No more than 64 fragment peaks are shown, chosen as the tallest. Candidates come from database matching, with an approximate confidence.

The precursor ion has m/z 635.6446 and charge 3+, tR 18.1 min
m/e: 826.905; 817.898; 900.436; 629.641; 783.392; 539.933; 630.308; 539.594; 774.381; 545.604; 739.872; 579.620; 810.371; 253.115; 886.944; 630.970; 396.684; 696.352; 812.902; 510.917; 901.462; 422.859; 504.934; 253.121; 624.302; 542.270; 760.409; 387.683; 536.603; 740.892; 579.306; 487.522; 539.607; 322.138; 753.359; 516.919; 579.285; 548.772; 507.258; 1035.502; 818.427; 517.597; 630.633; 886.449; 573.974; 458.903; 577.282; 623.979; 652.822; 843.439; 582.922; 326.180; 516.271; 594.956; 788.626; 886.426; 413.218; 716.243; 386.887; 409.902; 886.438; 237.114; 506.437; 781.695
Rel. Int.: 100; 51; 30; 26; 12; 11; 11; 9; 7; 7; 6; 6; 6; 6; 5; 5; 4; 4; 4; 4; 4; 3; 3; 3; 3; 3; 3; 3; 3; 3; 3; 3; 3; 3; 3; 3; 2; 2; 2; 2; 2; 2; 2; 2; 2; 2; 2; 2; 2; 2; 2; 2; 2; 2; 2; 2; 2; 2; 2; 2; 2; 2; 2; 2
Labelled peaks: y2 253.121, y3-18 322.138, b8-18^2+ 396.684, precursor-18^3+ 629.641, b14^2+ 696.352, b15^2+ 739.872, b7 753.359, b16-18^2+ 774.381, b16^2+ 783.392, b8 810.371, b17-18^2+ 817.898, b17^2+ 826.905, b18^2+ 900.436, b11 1035.502
Sequence: SSRSFTSGPGARISSSSFS (90%)
Error: +5.0 ppm
Cleavages seen: 8 of 18
Source protein: Keratin, type II cytoskeletal 8 (Krt8, P11679)
Location: 21-39
Taxon: Mus musculus
Neutral mass: 1903.912 Da

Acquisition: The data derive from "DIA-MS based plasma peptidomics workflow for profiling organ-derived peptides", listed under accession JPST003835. This sample is of Mus musculus origin. Sample details: material: pancreas; extract: endogenous peptide extract. Note that the peptides were measured with no protease digestion. The instrument was timsTOF HT.